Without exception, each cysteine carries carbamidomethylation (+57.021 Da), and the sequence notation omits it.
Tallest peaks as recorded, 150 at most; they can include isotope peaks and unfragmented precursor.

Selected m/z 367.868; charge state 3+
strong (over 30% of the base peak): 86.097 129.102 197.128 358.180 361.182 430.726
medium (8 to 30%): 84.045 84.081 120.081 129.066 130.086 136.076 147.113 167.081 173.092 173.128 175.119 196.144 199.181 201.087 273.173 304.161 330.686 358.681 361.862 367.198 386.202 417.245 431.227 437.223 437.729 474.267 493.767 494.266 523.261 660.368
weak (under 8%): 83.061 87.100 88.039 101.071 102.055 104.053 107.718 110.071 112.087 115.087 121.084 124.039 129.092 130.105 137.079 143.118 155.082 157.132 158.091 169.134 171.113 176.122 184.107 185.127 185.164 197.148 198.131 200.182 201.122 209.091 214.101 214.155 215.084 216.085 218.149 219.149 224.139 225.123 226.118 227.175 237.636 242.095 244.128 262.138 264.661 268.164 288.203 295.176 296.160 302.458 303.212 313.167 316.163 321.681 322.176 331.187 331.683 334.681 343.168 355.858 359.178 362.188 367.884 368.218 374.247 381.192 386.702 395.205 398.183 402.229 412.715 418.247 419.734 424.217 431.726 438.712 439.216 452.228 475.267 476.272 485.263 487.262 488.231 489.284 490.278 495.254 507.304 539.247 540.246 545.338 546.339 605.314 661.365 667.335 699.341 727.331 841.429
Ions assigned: 84.05 is imm. E-18, 84.08 is imm. K-17, 86.10 is imm. L/I, 87.10 is imm. L/I isotope, 88.04 is imm. D, 101.07 is a1, 102.06 is imm. E, 112.09 is imm. R-17, 158.09 is y1-17, 175.12 is y1, 176.12 is y1 isotope, 214.16 is a2, 224.14 is b2-18, 225.12 is b2-17, 264.66 is y4-17^2+, 273.17 is y4^2+, 295.18 is b3-18, 296.16 is b3-17, 304.16 is y2, 321.68 is y5-18^2+, 322.18 is y5-17^2+, 330.69 is y5^2+, 331.19 is y5^2+ isotope, 361.86 is precursor-18^3+, 386.20 is y6-18^2+, 386.70 is y6-18^2+ isotope, 395.21 is y6^2+, 417.25 is y3, 418.25 is y3 isotope, 424.22 is b4-18, 430.73 is y7^2+, 431.23 is y7^2+ isotope, 431.73 is y7^2+ 2nd isotope, 487.26 is y8^2+, 539.25 is b5-18, 540.25 is b5-18 isotope, 545.34 is y4, 546.34 is y4 isotope, 660.37 is y5, 667.34 is b6-18
Possible identities:
1) QIAEDKLER	0.99
Matched intensity: 41% | Cleavages seen: 8 of 8 | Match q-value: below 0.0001

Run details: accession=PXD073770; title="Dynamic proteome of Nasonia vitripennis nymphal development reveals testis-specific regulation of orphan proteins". This sample is of Nasonia vitripennis origin. Digestion enzyme: trypsin. Instrument used: Q Exactive HF.